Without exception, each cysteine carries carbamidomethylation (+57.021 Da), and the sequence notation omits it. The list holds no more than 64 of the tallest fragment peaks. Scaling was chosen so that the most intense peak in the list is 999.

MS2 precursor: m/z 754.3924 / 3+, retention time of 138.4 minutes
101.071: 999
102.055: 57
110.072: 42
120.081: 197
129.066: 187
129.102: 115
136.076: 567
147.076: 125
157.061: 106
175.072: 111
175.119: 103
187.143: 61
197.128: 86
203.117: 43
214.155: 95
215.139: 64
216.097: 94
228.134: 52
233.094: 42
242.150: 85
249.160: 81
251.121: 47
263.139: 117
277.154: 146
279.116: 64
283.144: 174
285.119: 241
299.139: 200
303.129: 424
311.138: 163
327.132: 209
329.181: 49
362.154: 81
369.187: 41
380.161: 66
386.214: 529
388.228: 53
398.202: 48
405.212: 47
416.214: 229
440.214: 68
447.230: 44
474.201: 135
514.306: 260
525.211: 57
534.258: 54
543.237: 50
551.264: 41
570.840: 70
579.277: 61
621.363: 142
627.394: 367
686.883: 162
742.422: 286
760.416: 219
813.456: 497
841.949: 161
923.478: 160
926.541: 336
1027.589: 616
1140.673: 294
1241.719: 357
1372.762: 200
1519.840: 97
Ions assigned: y1 +R = 175.12, y3 +PN = 386.21, y4 +K = 514.31, y5 +L = 627.39, y6 +D = 742.42, y7 +A = 813.46, y8 +L = 926.54, y9 +T = 1027.59, y10 +L = 1140.67, y10++ = 570.84, y11 +T = 1241.72, y11++ = 621.36, y12 +M = 1372.76, y12++ = 686.88, y13 +F = 1519.84, y13++ = 760.42, y14++ +Y = 841.95, y15++ +Y = 923.48, b2 +SS = 175.07, b3 +Q = 303.13, b4 +L = 416.21, b5 +Y = 579.28, y3-NH3 = 369.19, b2-H2O = 157.06, b3-H2O = 285.12, b4-H2O = 398.20, a2 = 147.08, internal TL-CO = 187.14, internal TL-H2O = 197.13, internal QL-CO = 214.16, internal TL = 215.14, internal SQ = 216.10, internal MT = 233.09, internal QL = 242.15, internal LY-CO = 249.16, internal FM-CO = 251.12, internal LY = 277.15, internal FM = 279.12, internal YF-CO = 283.14, internal YY-CO = 299.14, internal YF = 311.14, internal YY = 327.13, internal SQL = 329.18, internal FMT-H2O = 362.15, internal FMT = 380.16, internal QLY = 405.21, internal MTLT = 447.23, internal YYF = 474.20, Imm-Q = 101.07, Imm-F = 120.08, Imm-Y = 136.08
Peptide candidates:
1) SSQLYYFMTLTLADLKPNR (firm, 99%)
Mods: none; Chemical formula: C103H161N25O30S; Precursor error: -0.4 ppm; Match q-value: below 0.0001; From protein: Plexin-A4 (Plxna4, Q80UG2); Protein positions: 944-962; Residues whose order the peaks leave open: P17-N18

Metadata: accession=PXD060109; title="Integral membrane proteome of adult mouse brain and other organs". Origin (species): Mus musculus. Conditions of this sample: genotype: wild type; material: forebrain; extract: integral membrane fraction (carbonate-extracted); time: adult. Protease for the digest: trypsin.